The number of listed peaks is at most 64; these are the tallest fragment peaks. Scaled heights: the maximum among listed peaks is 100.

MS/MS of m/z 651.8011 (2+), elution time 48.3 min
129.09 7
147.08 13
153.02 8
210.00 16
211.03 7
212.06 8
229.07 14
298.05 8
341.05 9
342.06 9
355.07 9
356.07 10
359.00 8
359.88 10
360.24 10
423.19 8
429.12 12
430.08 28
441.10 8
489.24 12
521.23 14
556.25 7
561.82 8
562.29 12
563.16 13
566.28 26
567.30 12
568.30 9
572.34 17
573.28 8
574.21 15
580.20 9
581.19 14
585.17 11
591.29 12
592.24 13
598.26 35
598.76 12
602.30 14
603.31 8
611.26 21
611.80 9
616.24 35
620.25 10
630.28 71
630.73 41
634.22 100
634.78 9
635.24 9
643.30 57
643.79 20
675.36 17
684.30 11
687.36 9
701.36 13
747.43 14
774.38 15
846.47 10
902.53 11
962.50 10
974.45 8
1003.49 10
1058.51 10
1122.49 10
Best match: (+43.01)-HC(+57.02)NM(+15.99)VLENVK, probability 0.90
Modifications: carbamylation on the N-terminus, carbamidomethylation on C2 and oxidation on M4 | Chemical formula: C52H87N17O18S2 | Theoretical neutral mass: 1301.5856 Da | Matched intensity: 14% | Order not shown by the fragments: N3-M4, N8-V9
Peak identities:
  147.08 y1
  360.24 y3
  489.24 y4
  602.30 y5
  701.36 y6
  962.50 y8
  1122.49 y9
  561.82 y9²⁺
  341.05 b2
  129.09 y1-H2O
  585.17 b4-NH3
  153.02 a1
  574.21 a4

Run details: The sample comes from Homo sapiens. The digest was prepared with trypsin. For these measurements the instrument was Orbitrap Fusion Lumos and fragmentation was done by HCD. Fragment masses are of low resolution, good to about 0.5 m/z.